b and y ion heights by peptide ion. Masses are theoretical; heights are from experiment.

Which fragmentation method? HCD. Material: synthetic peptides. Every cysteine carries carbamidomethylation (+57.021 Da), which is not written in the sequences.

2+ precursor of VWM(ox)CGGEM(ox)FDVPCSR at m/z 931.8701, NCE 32
* 175.119;3 [y1]
* 262.151;3 [y2]
* 286.155;10 [b2]
* 422.182;4 [y3]
* 433.190;6 [b3]
* 519.234;100 [y4]
* 618.303;29 [y5]
* 733.330;10 [y6]
* 836.307;1 [b7]
* 880.398;10 [y7]
* 1027.434;6 [y8]
* 1156.476;3 [y9]
* 1213.498;6 [y10]
* 1245.437;1 [b10]
* 1270.519;11 [y11]
* 1430.550;15 [y12]
* 1577.585;2 [y13]

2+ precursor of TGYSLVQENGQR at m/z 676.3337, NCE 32
* 159.076;8 [b2]
* 175.119;8 [y1]
* 303.178;2 [y2]
* 322.140;17 [b3]
* 360.199;9 [y3]
* 366.175;1 [y6++]
* 409.172;12 [b4]
* 415.709;2 [y7++]
* 474.242;21 [y4]
* 522.256;8 [b5]
* 597.299;2 [y10++]
* 603.284;35 [y5]
* 621.324;4 [b6]
* 731.343;100 [y6]
* 830.411;98 [y7]
* 878.425;1 [b8]
* 943.496;38 [y8]
* 1030.528;65 [y9]
* 1193.591;5 [y10]
* 1250.612;2 [y11]

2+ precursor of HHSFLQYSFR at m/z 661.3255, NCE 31
* 175.119;9 [y1]
* 275.125;55 [b2]
* 362.157;3 [b3]
* 409.219;1 [y3]
* 572.283;3 [y4]
* 592.796;38 [y9++]
* 700.341;8 [y5]
* 813.425;9 [y6]
* 960.494;27 [y7]
* 1047.526;100 [y8]
* 1184.585;19 [y9]